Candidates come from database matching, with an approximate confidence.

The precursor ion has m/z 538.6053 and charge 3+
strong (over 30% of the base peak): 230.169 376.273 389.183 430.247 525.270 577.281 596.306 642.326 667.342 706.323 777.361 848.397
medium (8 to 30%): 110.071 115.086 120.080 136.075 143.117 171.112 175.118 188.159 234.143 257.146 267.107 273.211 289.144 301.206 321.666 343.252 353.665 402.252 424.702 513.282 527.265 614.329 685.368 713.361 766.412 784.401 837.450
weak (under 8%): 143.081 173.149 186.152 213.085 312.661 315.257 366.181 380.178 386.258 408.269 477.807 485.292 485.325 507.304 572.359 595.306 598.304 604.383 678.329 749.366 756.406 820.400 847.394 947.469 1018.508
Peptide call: [TMT6plex]-AEM[Oxidation]EAAVAAC[Methylthio]K[TMT6plex] [99%]
Precursor mass error: -5.4 ppm | Share of listed intensity explained: 72% | Bond coverage: 10 of 10 | From protein: Methylmalonate-semialdehyde/malonate-semialdehyde dehydrogenase [acylating], mitochondrial (Aldh6a1, Q02253) | Residues: 77-87 | Organism: Rattus norvegicus | Observed mass: 1612.794 Da | Residues the ladder does not order: none
Fragment ions: 115.086 [int AA-CO]; 143.081 [int AA]; 143.117 [int AV-CO]; 171.112 [int AV]; 230.169 [cleaved tag]; 273.211 [a1]; 301.206 [b1]; 376.273 [y1]; 402.252 [a2]; 430.247 [b2]; 513.282 [b3-CH4SO]; 525.270 [y2]; 577.281 [b3]; 596.306 [y3]; 642.326 [b4-CH4SO]; 667.342 [y4]; 678.329 [a4]; 706.323 [b4]; 713.361 [b5-CH4SO]; 749.366 [a5]; 766.412 [y5]; 777.361 [b5]; 784.401 [b6-CH4SO]; 820.400 [a6]; 837.450 [y6]; 848.397 [b6]; 947.469 [b7]; 1018.508 [b8]

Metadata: The study covers Mus musculus and Rattus norvegicus. Protease for the digest: trypsin. Data were collected on Q Exactive HF.